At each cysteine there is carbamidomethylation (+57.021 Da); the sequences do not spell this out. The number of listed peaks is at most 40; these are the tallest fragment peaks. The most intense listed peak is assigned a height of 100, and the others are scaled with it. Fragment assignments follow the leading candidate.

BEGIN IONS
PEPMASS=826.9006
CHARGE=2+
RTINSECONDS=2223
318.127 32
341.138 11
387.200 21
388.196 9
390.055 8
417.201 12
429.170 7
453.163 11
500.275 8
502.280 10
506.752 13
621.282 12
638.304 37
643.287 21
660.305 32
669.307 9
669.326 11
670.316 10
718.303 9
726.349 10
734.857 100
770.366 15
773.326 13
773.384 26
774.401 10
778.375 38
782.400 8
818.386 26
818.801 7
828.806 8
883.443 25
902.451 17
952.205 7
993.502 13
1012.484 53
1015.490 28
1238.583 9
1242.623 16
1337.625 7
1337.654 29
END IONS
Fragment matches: y3 at 387.200, y4 at 500.275, y5 at 660.305, y6 at 773.384, y8 at 1015.490, y10 at 1242.623, y12²⁺ at 734.857, y13²⁺ at 778.375, b6 at 638.304, b9 at 993.502, y5-NH3 at 643.287, y7-H2O at 883.443, y12-NH3²⁺ at 726.349, b6-NH3 at 621.282, prec-NH3²⁺ at 818.386
Likeliest peptide: PSPENLNQICLPDR (99%)
Elemental formula: C69H113N21O24S
Monoisotopic mass: 1651.7988 Da
Precursor mass error: -7.4 ppm
Explained intensity: 55%
Cleavages seen: 8 of 13
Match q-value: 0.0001

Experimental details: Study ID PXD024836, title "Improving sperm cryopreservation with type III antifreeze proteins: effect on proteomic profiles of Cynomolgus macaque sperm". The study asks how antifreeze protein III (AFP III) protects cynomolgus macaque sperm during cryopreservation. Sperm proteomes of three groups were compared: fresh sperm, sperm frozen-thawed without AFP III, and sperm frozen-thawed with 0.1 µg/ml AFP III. The protease here was trypsin. The mass spectrometer was timsTOF Pro.